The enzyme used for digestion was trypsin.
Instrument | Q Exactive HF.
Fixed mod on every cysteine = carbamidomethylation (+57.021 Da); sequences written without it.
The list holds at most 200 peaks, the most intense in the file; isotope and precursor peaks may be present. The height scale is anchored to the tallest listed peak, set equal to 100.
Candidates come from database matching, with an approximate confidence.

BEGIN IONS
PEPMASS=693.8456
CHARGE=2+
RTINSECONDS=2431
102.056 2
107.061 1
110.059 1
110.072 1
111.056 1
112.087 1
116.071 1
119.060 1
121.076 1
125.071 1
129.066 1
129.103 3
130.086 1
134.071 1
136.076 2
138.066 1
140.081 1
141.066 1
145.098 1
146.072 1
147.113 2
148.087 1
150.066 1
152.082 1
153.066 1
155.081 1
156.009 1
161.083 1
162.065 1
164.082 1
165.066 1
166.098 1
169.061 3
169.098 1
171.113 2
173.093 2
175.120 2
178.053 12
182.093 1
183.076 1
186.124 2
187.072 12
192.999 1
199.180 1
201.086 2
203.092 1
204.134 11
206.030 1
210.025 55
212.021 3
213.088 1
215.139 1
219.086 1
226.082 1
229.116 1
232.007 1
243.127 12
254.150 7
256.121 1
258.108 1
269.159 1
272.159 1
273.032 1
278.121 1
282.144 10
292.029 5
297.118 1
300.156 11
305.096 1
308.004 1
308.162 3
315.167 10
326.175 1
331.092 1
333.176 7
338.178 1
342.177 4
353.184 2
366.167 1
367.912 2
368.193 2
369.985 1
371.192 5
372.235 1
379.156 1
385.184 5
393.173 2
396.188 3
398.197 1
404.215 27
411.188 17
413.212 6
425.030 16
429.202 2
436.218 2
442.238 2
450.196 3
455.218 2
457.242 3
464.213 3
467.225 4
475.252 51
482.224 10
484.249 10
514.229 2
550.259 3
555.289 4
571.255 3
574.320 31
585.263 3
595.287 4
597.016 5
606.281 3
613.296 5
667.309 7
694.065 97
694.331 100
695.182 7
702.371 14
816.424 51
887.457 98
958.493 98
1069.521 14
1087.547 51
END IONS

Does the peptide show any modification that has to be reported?
No, there is none to report.

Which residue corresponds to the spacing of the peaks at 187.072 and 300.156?
Between the peaks lies a gap of 113.084, matching leucine or isoleucine (L/I), for which the residue mass is 113.084.

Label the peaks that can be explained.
{"147.11": "y1 +K", "204.13": "y2 +G", "333.18": "y3 +E", "404.22": "y4 +A", "475.25": "y5 +A", "574.32": "y6 +V", "702.37": "y7 +Q", "816.42": "y8 +N", "887.46": "y9 +A", "958.49": "y10 +A", "1087.55": "y11 +E", "187.07": "b2 +EG", "300.16": "b3 +L", "429.20": "b4 +E", "129.10": "y1-H2O", "130.09": "y1-NH3", "186.12": "y2-H2O", "315.17": "y3-H2O", "457.24": "y5-H2O", "1069.52": "y11-H2O", "169.06": "b2-H2O", "282.14": "b3-H2O", "411.19": "b4-H2O", "482.22": "b5-H2O", "667.31": "b7-H2O", "102.06": "a1", "272.16": "a3", "171.11": "int. GL", "173.09": "int. EA-CO", "183.08": "int. EA-H2O", "201.09": "int. EA", "258.11": "int. AEG", "342.18": "int. NQV", "371.19": "int. GLEA", "385.18": "int. AANQ", "413.21": "int. ANQV"}

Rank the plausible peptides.
1. EGLEAANQVAAEGK (prob. 99%)